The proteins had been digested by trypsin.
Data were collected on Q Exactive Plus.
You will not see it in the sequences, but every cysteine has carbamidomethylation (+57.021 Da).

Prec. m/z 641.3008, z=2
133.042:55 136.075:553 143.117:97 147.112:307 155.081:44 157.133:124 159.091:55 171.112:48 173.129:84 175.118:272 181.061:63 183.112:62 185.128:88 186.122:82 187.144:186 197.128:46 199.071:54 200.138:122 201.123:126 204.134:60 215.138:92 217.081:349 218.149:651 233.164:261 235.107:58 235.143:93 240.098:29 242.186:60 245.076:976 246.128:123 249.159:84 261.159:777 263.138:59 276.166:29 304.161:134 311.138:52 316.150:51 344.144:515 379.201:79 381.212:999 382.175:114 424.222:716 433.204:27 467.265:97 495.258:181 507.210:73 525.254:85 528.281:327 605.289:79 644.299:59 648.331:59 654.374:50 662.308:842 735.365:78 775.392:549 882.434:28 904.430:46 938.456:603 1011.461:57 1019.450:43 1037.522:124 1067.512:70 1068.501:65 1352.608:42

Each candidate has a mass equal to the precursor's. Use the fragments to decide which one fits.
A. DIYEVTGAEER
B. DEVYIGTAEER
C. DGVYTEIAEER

The answer is DEVYIGTAEER, option B. Per candidate, the matched b and y ions number 4 for A, 11 for B and 3 for C.

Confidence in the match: very strong, 99%
Matched peaks: 136.075 Y immonium | 143.117 int IG-28 | 171.112 int IG | 175.118 y1 | 217.081 a2 | 235.143 int VY-28 | 245.076 b2 | 263.138 int VY | 304.161 y2 | 316.150 a3 | 344.144 b3 | 433.204 y3 | 507.210 b4 | 605.289 y5 | 644.299 y6-18 | 662.308 y6 | 775.392 y7 | 938.456 y8 | 1037.522 y9
Apparently also in the isolation window: TIQGFSTAAETR, 2+, precursor 641.33. Ions: 215.138 b2 | 276.166 y2 | 648.331 y6 | 735.365 b7 | 882.434 y8 | 1067.512 y10